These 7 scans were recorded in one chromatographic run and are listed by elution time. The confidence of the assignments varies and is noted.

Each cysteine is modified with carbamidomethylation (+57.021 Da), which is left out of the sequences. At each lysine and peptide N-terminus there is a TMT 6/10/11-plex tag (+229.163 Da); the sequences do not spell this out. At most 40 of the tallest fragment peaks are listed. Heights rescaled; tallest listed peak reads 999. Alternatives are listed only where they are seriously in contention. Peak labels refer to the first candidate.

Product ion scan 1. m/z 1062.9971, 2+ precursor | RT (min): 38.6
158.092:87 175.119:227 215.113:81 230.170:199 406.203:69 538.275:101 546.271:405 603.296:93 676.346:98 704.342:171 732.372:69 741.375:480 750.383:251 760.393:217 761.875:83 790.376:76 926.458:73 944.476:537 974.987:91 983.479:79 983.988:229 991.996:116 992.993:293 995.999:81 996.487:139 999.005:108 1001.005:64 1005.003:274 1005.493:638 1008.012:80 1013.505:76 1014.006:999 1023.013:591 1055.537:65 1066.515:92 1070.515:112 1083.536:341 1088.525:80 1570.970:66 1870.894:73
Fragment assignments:
mz,ion
175.119,y1 +R
406.203,y4 +SSG
760.393,y8
944.476,y10 +PS
546.271,b4
603.296,b5 +G
704.342,b6 +T
158.092,y1-NH3
215.113,y2-NH3
926.458,y10-H2O
1013.505,y11-H3PO4
1070.515,y12-H3PO4
741.375,y16-H3PO4^2
1083.536,b10-H3PO4
761.875,b15-H3PO4^2
676.346,a6
1014.006,prec-H3PO4^2
230.170,tag ion
First choice: GGSDGTPRGS(+79.97)PSPASVSSGR - near certain, 98%
From protein: Serine/threonine-protein kinase A-Raf (ARAF, P10398) | Measured neutral mass: 2123.980 Da

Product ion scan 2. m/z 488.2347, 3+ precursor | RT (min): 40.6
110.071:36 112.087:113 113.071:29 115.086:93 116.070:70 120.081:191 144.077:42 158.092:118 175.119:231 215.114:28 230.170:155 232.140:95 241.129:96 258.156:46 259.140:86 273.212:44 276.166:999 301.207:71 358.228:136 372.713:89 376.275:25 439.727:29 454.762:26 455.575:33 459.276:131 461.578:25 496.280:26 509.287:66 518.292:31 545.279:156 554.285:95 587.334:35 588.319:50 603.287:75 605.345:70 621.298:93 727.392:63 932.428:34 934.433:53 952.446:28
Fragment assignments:
mz,ion
175.119,y1 +R
276.166,y2 +T
301.207,b1 +A
358.228,b2 +G
588.319,b4 +ET
372.713,b5^2 +R
158.092,y1-NH3
258.156,y2-H2O
259.140,y2-NH3
621.298,y5-H3PO4
439.727,y7-H3PO4^2
727.392,b5-NH3
545.279,b8-H3PO4^2
273.212,a1
459.276,a3
455.575,prec-H3PO4^3
112.087,imm R-NH3
120.081,imm F
230.170,tag ion
First choice: AGETRFT(+79.97)DTR - near certain, 98%
From protein: Elongation factor 2 (EEF2, P13639) | Measured neutral mass: 1461.682 Da

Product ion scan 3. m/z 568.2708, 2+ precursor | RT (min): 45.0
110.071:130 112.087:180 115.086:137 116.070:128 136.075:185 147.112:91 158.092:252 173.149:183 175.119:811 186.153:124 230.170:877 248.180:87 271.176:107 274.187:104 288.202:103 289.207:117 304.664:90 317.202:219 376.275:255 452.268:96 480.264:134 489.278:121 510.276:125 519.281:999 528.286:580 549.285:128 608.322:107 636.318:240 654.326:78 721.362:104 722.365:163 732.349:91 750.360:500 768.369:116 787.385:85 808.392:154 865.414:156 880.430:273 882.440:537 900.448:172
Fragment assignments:
mz,ion
175.119,y1 +R
288.202,y2 +L
489.278,y4 +SN
317.202,b1 +S
480.264,b2 +Y
158.092,y1-NH3
271.176,y2-NH3
721.362,y6-H3PO4
549.285,b3-H3PO4
636.318,b4-H3PO4
750.360,b5-H3PO4
289.207,a1
452.268,a2
519.281,prec-H3PO4^2
112.087,imm R-NH3
136.075,imm Y
230.170,tag ion
First choice: SYS(+79.97)SNLR - very likely, 95%
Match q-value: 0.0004 | From protein: Protein mono-ADP-ribosyltransferase PARP8 (PARP8, Q8N3A8) | Measured neutral mass: 1134.527 Da

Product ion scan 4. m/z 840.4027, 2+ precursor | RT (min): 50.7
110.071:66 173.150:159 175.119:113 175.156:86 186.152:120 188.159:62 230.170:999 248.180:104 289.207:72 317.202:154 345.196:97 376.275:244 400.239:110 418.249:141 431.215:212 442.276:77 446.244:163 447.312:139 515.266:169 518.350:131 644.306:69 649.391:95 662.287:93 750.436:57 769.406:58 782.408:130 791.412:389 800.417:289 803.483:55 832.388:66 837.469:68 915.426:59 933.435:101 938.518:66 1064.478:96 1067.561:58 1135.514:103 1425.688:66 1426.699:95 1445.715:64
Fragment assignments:
mz,ion
376.275,y1 +K
447.312,y2 +A
518.350,y3 +A
649.391,y4 +M
750.436,y5 +T
837.469,y6 +S
938.518,y7 +T
1067.561,y8 +E
317.202,b1 +S
446.244,b2 +E
515.266,b3-H3PO4
644.306,b4-H3PO4
832.388,b6-H3PO4
933.435,b7-H3PO4
1064.478,b8-H3PO4
1135.514,b9-H3PO4
289.207,a1
418.249,a2
791.412,prec-H3PO4^2
230.170,tag ion
First choice: SES(+79.97)ETSTMAAK - near certain, 99%
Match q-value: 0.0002 | From protein: Protein ARK2N (ARK2N, Q96B23) | Measured neutral mass: 1678.791 Da

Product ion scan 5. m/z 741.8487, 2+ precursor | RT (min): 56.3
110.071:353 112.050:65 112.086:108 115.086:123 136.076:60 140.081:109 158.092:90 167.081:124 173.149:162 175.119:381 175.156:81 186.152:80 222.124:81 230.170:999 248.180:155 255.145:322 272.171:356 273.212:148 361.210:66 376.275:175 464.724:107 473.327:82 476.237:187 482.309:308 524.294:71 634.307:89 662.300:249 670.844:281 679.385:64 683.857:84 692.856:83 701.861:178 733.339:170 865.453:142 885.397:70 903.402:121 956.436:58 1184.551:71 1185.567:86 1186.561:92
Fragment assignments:
mz,ion
175.119,y1 +R
272.171,y2 +P
482.309,y4 +PL
361.210,b1 +M
476.237,b2 +D
662.300,b4 +GE
733.339,b5 +A
158.092,y1-NH3
255.145,y2-NH3
903.402,b7-H3PO4
634.307,a4
692.856,prec-H3PO4^2
112.086,imm R-NH3
230.170,tag ion
First choice: MDGEATS(+79.97)PLPR - very likely, 90%; MDGEAT(+79.97)SPLPR - long shot, 5%
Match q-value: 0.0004 | From protein: Pleckstrin homology-like domain family B member 1 (PHLDB1, Q86UU1) | Measured neutral mass: 1481.683 Da

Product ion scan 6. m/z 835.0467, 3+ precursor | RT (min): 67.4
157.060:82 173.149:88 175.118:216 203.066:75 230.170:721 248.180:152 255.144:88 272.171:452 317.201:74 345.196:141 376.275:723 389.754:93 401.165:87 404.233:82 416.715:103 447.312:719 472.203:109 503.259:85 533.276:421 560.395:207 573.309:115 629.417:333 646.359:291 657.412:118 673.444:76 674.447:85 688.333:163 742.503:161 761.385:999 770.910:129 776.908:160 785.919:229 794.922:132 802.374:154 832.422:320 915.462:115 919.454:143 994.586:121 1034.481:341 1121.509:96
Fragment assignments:
mz,ion
376.275,y1 +K
447.312,y2 +A
560.395,y3 +L
317.201,b1 +S
404.233,b2 +S
533.276,b3 +E
646.359,b4 +L
761.385,b5 +D
832.422,b6 +A
919.454,b7 +S
1034.481,b8 +D
1121.509,b9 +S
629.417,y4-H3PO4
742.503,y5-H3PO4
203.066,int SD
230.170,tag ion
First choice: SSELDASDSSS(+79.97)SSNLS(+79.97)LAK - long shot, 35%; SSELDASDSSSS(+79.97)SNLS(+79.97)LAK - long shot, 30%; SSELDASDSS(+79.97)SSSNLS(+79.97)LAK - long shot, 25%
From protein: MAP/microtubule affinity-regulating kinase 3 (MARK3, P27448) | Measured neutral mass: 2502.118 Da

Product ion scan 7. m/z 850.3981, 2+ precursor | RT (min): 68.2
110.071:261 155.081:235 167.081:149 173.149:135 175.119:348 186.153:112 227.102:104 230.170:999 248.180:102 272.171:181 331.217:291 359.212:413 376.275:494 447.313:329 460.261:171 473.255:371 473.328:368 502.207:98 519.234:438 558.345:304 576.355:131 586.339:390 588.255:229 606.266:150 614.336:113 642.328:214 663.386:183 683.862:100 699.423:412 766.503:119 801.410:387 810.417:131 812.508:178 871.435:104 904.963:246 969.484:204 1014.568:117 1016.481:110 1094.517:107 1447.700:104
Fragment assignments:
mz,ion
175.119,y1 +R
519.234,y4 +PSC
359.212,b1 +E
473.255,b2 +N
586.339,b3 +L
699.423,b4 +L
812.508,b5 +L
1014.568,b7 +SD
502.207,y4-NH3
588.255,y5-H3PO4
1016.481,y9-H3PO4
331.217,a1
558.345,a3
801.410,prec-H3PO4^2
230.170,tag ion
First choice: ENLLLSDS(+79.97)PSCR - very likely, 90%; ENLLLS(+79.97)DSPSCR - long shot, 5%
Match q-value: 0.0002 | From protein: Rho-associated protein kinase 2 (ROCK2, O75116) | Measured neutral mass: 1698.782 Da

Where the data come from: Species: Homo sapiens. Sample details: strain: HuCCT1; material: biliary tract cancer cells; extract: IMAC phosphopeptide enrichment. The proteins were cleaved with trypsin. Mass spectrometer: Q Exactive.